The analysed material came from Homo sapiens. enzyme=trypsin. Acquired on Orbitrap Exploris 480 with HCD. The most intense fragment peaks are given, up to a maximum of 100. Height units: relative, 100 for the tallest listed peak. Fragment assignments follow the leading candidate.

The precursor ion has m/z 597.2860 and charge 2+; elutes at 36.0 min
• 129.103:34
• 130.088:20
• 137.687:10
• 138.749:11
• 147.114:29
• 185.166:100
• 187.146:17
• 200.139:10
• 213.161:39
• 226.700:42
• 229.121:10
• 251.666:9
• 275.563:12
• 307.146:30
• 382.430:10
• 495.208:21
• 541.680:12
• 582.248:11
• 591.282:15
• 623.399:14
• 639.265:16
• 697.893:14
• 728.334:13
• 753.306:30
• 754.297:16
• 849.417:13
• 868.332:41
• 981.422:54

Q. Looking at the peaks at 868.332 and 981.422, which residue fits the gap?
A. A gap of 113.090 fits leucine or isoleucine (L/I), residue mass 113.084.

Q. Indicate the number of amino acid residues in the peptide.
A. Length: 11 residues.

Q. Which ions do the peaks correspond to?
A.
y1 +K	147.114
y2 +C[Carbamidomethyl]	307.146
y4 +GM	495.208
y5 +S	582.248
y6 +G	639.265
y7 +N	753.306
y8 +D	868.332
y9 +I	981.422
b2 +LV	213.161
y1-18	129.103
y1-17	130.088
a2	185.166
ID internal	229.121

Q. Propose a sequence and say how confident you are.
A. LVIDNGSGMC[Carbamidomethyl]K - confident

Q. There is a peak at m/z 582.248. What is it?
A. m/z 582.248 represents y5, namely the last 5 residues (SGMCK), charge 1+.

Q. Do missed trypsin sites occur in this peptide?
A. No missed cleavages.

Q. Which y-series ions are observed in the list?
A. y1, y2, y4, y5, y6, y7, y8 and y9.

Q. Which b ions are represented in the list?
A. b2.